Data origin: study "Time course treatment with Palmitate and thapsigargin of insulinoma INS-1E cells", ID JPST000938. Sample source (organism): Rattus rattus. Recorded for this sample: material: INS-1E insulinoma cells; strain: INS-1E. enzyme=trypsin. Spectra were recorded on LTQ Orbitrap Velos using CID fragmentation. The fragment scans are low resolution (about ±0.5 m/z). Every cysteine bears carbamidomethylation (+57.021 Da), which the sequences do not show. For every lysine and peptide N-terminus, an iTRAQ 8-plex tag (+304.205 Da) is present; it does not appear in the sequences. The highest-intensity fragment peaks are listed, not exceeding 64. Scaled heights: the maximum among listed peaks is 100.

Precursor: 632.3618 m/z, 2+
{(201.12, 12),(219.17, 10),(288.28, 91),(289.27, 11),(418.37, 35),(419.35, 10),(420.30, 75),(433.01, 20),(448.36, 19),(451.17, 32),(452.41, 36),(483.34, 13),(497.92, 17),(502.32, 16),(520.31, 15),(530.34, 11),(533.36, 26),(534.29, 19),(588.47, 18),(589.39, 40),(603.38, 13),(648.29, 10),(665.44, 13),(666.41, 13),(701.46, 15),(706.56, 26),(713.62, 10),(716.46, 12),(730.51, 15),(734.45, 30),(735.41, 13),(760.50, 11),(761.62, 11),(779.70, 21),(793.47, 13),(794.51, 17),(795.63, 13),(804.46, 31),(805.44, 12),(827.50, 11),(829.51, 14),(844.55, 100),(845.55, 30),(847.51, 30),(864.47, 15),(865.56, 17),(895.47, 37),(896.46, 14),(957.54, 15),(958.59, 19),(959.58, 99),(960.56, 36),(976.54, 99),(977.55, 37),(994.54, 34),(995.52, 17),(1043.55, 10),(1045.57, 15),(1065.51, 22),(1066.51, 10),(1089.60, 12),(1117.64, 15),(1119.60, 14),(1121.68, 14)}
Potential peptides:
1) DNSILEIR 0.99
Modifications: only the fixed ones
Molecular formula: C47[13C]7H94N15[15N]O18
Error: -3.7 ppm
Bonds covered: 6 of 7
Matched peaks: 288.28 (y2) | 420.30 (b1) | 530.34 (y4) | 534.29 (b2) | 603.38 (b3-H2O) | 716.46 (b4-H2O) | 730.51 (y6) | 734.45 (b4) | 735.41 (b4 isotope) | 827.50 (y7-NH3) | 829.51 (b5-H2O) | 844.55 (y7) | 845.55 (y7 isotope) | 847.51 (b5) | 958.59 (b6-H2O) | 959.58 (b6-NH3) | 960.56 (b6-NH3 isotope) | 976.54 (b6) | 977.55 (b6 isotope) | 1089.60 (b7)